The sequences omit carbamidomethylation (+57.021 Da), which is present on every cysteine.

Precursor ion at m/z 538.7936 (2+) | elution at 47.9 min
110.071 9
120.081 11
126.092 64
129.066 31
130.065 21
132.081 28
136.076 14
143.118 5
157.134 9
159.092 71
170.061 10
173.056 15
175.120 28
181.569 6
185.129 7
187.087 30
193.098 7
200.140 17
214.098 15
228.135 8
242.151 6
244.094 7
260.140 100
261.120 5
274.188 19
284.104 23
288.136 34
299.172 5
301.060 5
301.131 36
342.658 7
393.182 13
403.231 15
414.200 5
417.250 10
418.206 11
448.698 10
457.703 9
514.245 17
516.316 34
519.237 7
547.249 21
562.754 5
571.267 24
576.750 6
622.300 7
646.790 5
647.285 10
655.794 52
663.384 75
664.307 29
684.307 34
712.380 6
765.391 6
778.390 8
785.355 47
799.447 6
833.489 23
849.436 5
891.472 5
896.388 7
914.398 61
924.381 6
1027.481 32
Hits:
1. DGAK(+42.01)FIEVR (confidence 0.99)
Elemental formula: C48H77N13O15 | Monoisotopic mass: 1075.5662 Da | Mass error: +6.0 ppm | Explained intensity: 25% | Precursor neutral mass: 1075.573 Da
Matched peaks: 175.12 = y1+ +R; 274.19 = y2+ +V; 403.23 = y3+ +E; 516.32 = y4+ +I; 663.38 = y5+ +F; 833.49 = y6+ +K(+42.01); 417.25 = y6++; 173.06 = b2+ +DG; 244.09 = b3+ +A; 414.20 = b4+ +K(+42.01); 120.08 = immonium F; 126.09 = immonium K(ac)-NH3; 143.12 = immonium K(ac)
Likely also present: TWWNIETHENER (3+, m/z 538.92): 288.14 = b2+; 418.21 = y3+; 547.25 = y4+; 684.31 = y5+; 785.36 = y6+; 914.40 = y7+; 1027.48 = y8+

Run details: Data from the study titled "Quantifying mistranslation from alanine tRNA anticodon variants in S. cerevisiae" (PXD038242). Material from Saccharomyces cerevisiae was analysed. Recorded for this sample: material: cells; medium: medium lacking leucine and uracil. Cleavage enzyme: trypsin. Spectra were acquired by HCD fragmentation; the instrument was Orbitrap Eclipse.